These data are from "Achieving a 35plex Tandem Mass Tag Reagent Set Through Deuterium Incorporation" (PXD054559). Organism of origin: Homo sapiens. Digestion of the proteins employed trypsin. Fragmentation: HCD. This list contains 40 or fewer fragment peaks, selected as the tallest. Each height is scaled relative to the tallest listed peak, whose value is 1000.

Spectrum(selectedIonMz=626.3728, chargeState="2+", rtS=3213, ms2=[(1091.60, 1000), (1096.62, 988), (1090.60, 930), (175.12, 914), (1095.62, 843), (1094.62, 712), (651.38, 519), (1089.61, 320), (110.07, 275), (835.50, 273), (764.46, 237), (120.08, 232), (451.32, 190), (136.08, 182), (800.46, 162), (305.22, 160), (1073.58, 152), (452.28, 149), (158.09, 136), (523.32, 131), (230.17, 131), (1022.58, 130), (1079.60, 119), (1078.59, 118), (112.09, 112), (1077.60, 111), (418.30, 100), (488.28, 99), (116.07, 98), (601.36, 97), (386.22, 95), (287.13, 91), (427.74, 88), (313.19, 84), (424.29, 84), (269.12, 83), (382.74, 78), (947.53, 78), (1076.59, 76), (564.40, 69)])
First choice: (tmtpro)-FAQLALER [almost certain]
Elemental formula: C51[13C]7H95N13[15N]2O15
Calculated monoisotopic mass: 1250.7308 Da
Precursor mass error: +0.2 ppm
Explained intensity: 33%
Cleavages seen: 6 of 7
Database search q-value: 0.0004
Protein's organism: Homo sapiens
Precursor neutral mass: 1250.731 Da
Order not shown by the fragments: L6-E7
Peak assignments: {"y1": 175.12, "y4": 488.28, "y5": 601.36, "y7": 800.46, "b1": 452.28, "b2": 523.32, "b3": 651.38, "b4": 764.46, "b5": 835.50, "y1-17": 158.09, "y2-17": 287.13, "a1": 424.29, "internal AQL": 313.19, "Imm-R-17": 112.09, "Imm-F": 120.08, "whole tag": 305.22}